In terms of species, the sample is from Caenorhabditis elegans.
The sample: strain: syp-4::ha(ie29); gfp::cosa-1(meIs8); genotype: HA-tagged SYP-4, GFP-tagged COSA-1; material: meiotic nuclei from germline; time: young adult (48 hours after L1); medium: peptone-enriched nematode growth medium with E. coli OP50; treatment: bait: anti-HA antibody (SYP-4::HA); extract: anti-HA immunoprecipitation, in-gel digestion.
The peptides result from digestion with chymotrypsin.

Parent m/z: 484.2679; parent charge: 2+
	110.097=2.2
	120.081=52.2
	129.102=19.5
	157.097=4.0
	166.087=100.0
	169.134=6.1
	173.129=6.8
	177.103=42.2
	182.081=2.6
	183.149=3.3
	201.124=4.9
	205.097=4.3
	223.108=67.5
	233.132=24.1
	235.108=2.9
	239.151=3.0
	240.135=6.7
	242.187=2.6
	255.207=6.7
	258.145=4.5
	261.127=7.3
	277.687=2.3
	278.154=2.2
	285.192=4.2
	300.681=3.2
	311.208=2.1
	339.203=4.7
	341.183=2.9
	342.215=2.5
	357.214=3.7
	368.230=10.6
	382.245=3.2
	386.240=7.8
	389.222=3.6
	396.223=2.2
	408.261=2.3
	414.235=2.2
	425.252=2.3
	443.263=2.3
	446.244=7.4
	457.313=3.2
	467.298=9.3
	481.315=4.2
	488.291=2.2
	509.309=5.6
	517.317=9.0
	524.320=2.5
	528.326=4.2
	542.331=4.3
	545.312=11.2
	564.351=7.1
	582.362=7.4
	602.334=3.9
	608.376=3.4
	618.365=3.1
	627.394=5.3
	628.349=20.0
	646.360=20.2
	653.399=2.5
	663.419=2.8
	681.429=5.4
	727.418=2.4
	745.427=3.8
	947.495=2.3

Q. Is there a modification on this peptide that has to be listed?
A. Yes, namely oxidation on M1.

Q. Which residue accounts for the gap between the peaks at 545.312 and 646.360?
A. Difference 101.048, in line with threonine (T) (residue mass 101.048).

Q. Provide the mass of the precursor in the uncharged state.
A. (m/z − 1.00728) × 2 = 966.521 Da.

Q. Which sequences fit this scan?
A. M[Oxidation]IKGVTVGF
Probability correct: 99%

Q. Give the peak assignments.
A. F immonium (120.08) | internal GV-CO (129.10) | internal GV (157.10) | y1 (166.09) | internal VT-CO (173.13) | internal VT (201.12) | y2-H2O (205.10) | y2 (223.11) | a2 (233.13) | internal GVT-H2O (240.14) | internal IK (242.19) | internal GVT (258.15) | b2 (261.13) | internal KGV (285.19) | internal GVTV (357.21) | b4-CH4SO (382.25) | internal KGVT (386.24) | b3 (389.22) | b4 (446.24) | b5-CH4SO (481.32) | a5 (517.32) | b5 (545.31) | b6-CH4SO (582.36) | a6 (618.37) | b6-H2O (628.35) | b6 (646.36) | b7-CH4SO (681.43) | b7-H2O (727.42) | b7 (745.43)

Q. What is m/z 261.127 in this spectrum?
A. The peak at m/z 261.127 comes from b2, that is, the first 2 residues (MI), charge 1+.